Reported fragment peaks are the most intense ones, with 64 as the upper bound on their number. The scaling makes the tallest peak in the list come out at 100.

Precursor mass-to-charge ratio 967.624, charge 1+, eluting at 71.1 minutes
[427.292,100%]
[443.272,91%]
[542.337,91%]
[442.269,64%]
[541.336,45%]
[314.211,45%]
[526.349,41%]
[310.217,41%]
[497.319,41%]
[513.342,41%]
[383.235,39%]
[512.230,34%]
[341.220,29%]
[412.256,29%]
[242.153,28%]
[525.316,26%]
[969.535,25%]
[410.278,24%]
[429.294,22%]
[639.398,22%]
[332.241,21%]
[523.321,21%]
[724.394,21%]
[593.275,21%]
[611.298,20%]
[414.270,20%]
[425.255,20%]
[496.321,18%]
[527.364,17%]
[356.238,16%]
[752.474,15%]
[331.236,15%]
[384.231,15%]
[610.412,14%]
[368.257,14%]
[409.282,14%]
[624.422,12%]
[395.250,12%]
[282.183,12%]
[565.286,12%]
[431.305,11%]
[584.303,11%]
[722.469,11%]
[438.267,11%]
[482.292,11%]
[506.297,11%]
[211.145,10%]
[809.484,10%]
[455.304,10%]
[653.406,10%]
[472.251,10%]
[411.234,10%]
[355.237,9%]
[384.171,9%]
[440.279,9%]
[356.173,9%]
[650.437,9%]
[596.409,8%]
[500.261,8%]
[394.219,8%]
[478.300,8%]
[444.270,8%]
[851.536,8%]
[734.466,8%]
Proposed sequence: QLVVTLPVV
Confidence: favoured, 80%
Lower-ranked matches: LQVVTLPVV, outside chance, 15%
These differ by one swap of neighbours.
Precursor neutral mass: 966.617 Da
Fragment annotation (first sequence): b2 242.153 | y3 314.211 | b3 341.220 | y4-H2O 409.282 | y4 427.292 | b4 440.279 | a5 513.342 | b5-H2O 523.321 | b5 541.336 | b7-NH3 734.466

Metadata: The specimen is from Homo sapiens. The study asks how interferon-alpha changes the HLA class I peptide repertoire presented by pancreatic beta cells, relevant to type 1 diabetes. This dataset holds the validation arm: HLA-I-bound peptides eluted from untreated primary human islet preparations from two non-diabetic donors, each injected twice. Experimental condition: material: pancreatic islets; clinical group: non-diabetic donor; treatment: none (untreated); extract: HLA class I-bound peptides (W6/32 immunoprecipitation). Keep in mind that nobody digested this sample with a protease before measuring it. Measured on timsTOF SCP.